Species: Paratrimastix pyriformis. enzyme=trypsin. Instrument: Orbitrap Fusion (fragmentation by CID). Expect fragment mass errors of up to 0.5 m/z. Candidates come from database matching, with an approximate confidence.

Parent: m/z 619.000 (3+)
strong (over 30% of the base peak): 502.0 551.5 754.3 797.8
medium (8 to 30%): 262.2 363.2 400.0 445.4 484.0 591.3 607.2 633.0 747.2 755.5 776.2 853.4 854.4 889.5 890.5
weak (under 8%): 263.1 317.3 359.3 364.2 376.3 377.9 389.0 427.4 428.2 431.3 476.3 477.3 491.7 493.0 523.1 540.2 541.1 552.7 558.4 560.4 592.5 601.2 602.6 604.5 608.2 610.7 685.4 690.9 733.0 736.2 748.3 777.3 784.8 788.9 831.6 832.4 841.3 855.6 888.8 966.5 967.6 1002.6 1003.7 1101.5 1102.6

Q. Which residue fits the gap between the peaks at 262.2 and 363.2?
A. For a gap of 101.0, the match is threonine (T), with residue mass 101.0.

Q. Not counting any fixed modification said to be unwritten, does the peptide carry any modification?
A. Yes, report a TMT 6/10/11-plex tag on the N-terminus and carbamidomethylation on C5.

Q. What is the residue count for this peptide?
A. 14 amino acid residues.

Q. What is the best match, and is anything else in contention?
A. (+229.16)-ESIGC(+57.02)ILVYDITSR
Conf.: near certain

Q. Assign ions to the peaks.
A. 262.2 y2, 363.2 y3, 364.2 y3 iso1, 377.9 y6++, 427.4 y7++, 445.4 b6++, 476.3 y4, 477.3 y4 iso1, 484.0 y8++, 502.0 b7++, 551.5 b8++, 591.3 y5, 633.0 b9++, 747.2 b11++, 754.3 y6, 755.5 y6 iso1, 797.8 b12++, 853.4 y7, 854.4 y7 iso1, 889.5 b6, 890.5 b6 iso1, 966.5 y8, 967.6 y8 iso1, 1002.6 b7, 1003.7 b7 iso1

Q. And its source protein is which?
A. Ras-related protein Rab-4B (PAPYR_10434, A0ABQ8UA74), residues 80 to 93.

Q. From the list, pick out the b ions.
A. b6, b7, b8, b9, b11 and b12.